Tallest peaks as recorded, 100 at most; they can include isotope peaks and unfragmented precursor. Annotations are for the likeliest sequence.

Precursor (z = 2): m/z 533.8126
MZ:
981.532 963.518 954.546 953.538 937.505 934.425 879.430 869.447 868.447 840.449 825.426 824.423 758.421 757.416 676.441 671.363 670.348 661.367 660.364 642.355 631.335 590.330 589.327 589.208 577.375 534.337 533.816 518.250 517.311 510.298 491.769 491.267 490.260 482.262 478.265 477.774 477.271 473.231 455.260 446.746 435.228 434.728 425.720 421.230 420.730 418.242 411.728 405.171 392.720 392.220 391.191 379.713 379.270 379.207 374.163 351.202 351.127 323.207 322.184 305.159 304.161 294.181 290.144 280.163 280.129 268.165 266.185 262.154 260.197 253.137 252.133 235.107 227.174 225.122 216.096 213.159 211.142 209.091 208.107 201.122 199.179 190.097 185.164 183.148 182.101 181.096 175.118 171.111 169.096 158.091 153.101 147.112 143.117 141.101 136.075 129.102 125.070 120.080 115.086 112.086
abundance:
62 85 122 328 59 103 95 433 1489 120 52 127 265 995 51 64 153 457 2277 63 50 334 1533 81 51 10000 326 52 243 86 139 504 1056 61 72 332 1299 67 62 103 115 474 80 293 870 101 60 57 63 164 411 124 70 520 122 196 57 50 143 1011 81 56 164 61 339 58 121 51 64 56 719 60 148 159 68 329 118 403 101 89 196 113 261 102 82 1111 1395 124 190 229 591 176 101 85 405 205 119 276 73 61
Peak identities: 175.118 is y1+, 304.161 is y2+, 391.191 is y3+, 490.260 is y4+, 589.327 is y5+, 660.364 is y6+, 757.416 is y7+, 379.207 is y7++, 840.449 is y8+, 420.730 is y8++, 953.538 is y9+, 477.271 is y9++, 227.174 is b2+, 676.441 is b7+, 158.091 is y1-NH3+, 374.163 is y3-NH3+, 473.231 is y4-NH3+, 642.355 is y6-H2O+, 411.728 is y8-H2O++, 199.179 is a2+, 533.816 is prec++, 141.101 is internal-PA-CO, 143.117 is internal-AV-CO, 153.101 is internal-T[Dehydrated]P-CO, 169.096 is internal-PA, 171.111 is internal-AV, 181.096 is internal-T[Dehydrated]P, 252.133 is internal-T[Dehydrated]PA, 268.165 is internal-PAV, 294.181 is internal-IT[Dehydrated]P, 351.202 is internal-T[Dehydrated]PAV, 112.086 is R-NH3 immonium, 182.101 is internal-T[Dehydrated]P iso1, 253.137 is internal-T[Dehydrated]PA iso1, 421.230 is y8++ iso1, 477.774 is y9++ iso1, 491.267 is y4+ iso1, 590.330 is y5+ iso1, 661.367 is y6+ iso1, 758.421 is y7+ iso1, 954.546 is y9+ iso1
Interpretation: LIT[Dehydrated]PAVVSER (confidence 0.90)
Modified residues: dehydration on T3 | Molecular formula: C48H83N13O14 | Mass error: -7.1 ppm | Explained intensity: 47% | Cleavages seen: 9 of 9 | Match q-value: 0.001 | From protein: Small ribosomal subunit protein eS25 (RPS25, P62851) | Protein's organism: Homo sapiens | Precursor neutral mass: 1065.611 Da | Residues the ladder does not order: none

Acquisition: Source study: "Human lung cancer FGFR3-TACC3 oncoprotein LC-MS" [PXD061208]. Sample from Homo sapiens. RIPA lysis, anti-FLAG M2 bead immunoprecipitation, FASP trypsin digestion; nanoLC (C18, 60 min gradient) on Orbitrap Exploris 480 with FAIMS (-40/-60 V), DDA HCD, label-free. The sample: strain: A549; material: cell lysate immunoprecipitate; extract: anti-FLAG immunoprecipitation. The peptides result from digestion with trypsin. Fragmentation: HCD; instrument: Orbitrap Exploris 480.